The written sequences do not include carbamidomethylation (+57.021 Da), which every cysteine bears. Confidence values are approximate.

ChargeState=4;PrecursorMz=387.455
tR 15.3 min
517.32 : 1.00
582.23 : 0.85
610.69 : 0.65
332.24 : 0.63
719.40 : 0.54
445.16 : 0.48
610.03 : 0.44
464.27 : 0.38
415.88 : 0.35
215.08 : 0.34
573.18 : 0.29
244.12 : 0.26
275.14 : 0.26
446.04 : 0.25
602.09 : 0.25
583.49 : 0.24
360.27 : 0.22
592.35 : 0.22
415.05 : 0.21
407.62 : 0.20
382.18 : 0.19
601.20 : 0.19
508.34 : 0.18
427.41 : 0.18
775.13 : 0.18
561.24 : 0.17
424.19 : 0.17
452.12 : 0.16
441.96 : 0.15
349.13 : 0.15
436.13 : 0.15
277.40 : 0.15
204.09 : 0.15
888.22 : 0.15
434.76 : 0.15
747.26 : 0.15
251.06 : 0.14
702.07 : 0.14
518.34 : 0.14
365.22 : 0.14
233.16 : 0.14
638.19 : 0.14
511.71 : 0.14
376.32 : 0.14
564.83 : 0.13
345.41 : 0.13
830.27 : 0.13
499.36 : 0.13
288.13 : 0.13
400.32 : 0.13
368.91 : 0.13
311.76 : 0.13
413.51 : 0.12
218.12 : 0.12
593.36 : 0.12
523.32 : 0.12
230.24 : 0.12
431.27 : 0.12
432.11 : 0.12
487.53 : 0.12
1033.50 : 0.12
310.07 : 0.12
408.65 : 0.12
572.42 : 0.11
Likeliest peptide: LTIGEGQ[Deamidated]QHHLGGAK
Assignment confidence: 0.70
Close rivals: LTIGEGQQ[Deamidated]HHLGGAK [0.15]
Protein: Fibrinogen gamma chain (FGG, P02679)
Assigned peaks under the best match:
215.08: b2
218.12: y2
275.14: y3
332.24: y4
360.27: y7++
424.19: y8++
445.16: y5
517.32: y10++
582.23: y6
610.69: y12++
719.40: y7
1033.50: y10

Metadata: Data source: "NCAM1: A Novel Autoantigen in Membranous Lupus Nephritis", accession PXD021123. The sample originates from Homo sapiens. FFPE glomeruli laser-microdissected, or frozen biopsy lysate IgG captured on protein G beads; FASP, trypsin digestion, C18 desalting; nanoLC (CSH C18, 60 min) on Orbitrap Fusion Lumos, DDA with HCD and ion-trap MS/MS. The enzyme used for digestion was trypsin. Data were collected with HCD fragmentation on Orbitrap Fusion Lumos. Fragment masses are of low resolution, good to about 0.5 m/z.